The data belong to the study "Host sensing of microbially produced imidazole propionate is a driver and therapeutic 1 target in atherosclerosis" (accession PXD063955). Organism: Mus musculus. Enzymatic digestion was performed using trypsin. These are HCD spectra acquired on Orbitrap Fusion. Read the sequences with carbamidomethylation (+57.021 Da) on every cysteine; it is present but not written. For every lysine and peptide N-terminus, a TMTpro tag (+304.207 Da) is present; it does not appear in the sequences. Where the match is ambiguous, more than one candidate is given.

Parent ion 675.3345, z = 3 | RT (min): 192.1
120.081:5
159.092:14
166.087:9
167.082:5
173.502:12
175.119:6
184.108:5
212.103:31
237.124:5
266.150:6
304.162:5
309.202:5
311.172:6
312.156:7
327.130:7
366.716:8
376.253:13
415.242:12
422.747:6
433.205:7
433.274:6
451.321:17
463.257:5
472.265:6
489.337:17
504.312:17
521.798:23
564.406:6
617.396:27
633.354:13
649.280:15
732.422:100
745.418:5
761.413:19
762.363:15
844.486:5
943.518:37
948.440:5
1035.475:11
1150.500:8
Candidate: AGAEQLDSWLTDEER [0.99]
Formula: C80[13C]7H135N21[15N]2O32
Calculated mass: 2022.9819 Da
Precursor error: -0.1 ppm
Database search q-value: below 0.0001
Measured neutral mass: 2022.982 Da
Order taken from the database: T11-D12
Fragment matches: y1 (175.119) | y2 (304.162) | y3 (433.205) | y5 (649.280) | y6 (762.363) | y7 (948.440) | y8 (1035.475) | y9 (1150.500) | b1 (376.253) | b2 (433.274) | b3 (504.312) | b4 (633.354) | b5 (761.413) | W immonium (159.092)